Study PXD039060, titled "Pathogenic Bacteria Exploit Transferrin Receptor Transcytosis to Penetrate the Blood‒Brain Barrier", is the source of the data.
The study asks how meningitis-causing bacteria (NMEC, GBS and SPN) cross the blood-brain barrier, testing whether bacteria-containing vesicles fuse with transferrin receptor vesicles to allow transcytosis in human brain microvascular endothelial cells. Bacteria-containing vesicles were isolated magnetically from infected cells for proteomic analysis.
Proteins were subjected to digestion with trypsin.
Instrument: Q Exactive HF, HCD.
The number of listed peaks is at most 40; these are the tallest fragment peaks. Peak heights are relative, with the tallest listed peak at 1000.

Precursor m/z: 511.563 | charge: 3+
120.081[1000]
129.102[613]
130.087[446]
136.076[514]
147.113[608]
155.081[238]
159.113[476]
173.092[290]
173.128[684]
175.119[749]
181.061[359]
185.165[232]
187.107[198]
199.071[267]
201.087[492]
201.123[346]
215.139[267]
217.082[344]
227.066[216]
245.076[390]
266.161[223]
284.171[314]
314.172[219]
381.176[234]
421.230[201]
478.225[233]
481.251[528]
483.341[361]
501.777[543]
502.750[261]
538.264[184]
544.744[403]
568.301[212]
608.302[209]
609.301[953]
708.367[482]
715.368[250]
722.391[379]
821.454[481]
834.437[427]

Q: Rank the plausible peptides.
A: EDSLDEEFFHHK
ID confidence: confident, 99%

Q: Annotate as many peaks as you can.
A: Imm-F = 120.081 | y1-H2O = 129.102 | y1-NH3 = 130.087 | y1 = 147.113 | a2 = 217.082 | b2-H2O = 227.066 | b2 = 245.076 | y2-H2O = 266.161 | y2 = 284.171 | y3 = 421.230 | y7-H2O++ = 478.225 | y8++ = 544.744 | y4 = 568.301 | y5 = 715.368